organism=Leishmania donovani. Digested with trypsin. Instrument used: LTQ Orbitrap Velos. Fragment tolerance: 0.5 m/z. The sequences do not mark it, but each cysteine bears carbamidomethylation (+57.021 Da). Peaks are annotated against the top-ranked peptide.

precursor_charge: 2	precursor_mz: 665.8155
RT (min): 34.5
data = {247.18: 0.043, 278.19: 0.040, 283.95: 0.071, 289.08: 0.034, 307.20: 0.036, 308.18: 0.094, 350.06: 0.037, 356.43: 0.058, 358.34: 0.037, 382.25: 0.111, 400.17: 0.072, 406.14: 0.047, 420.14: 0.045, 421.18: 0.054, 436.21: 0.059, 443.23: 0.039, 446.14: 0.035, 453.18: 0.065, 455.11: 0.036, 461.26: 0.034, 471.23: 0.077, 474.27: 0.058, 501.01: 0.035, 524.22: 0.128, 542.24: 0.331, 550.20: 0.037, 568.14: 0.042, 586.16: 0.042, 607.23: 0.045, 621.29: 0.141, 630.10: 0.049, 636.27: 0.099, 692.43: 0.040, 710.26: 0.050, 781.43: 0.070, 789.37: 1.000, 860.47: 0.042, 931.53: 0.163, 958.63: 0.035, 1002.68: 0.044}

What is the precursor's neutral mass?
The expression (m/z − 1.00728) × 2 evaluates to 1329.616 Da.

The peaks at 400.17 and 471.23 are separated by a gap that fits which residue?
That is a gap of 71.06, so it matches alanine (A) (residue mass 71.04).

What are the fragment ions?
382.25 is b(5)-H2O, 400.17 is b(5), 436.21 is y(3), 443.23 is a(6), 453.18 is b(6)-H2O, 471.23 is b(6), 524.22 is b(7)-H2O, 542.24 is b(7), 550.20 is y(4), 621.29 is y(5), 710.26 is b(9), 781.43 is b(10), 789.37 is y(7), 860.47 is y(8), 931.53 is y(9)

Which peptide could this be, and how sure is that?
DAAAAAAPAANCTR, 0.99

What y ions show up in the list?
y3, y4, y5, y7, y8 and y9.

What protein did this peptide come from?
Hypothetical_protein_conserved (LDBPK_313160, A0A3S7X4Y5), residues 27 to 40.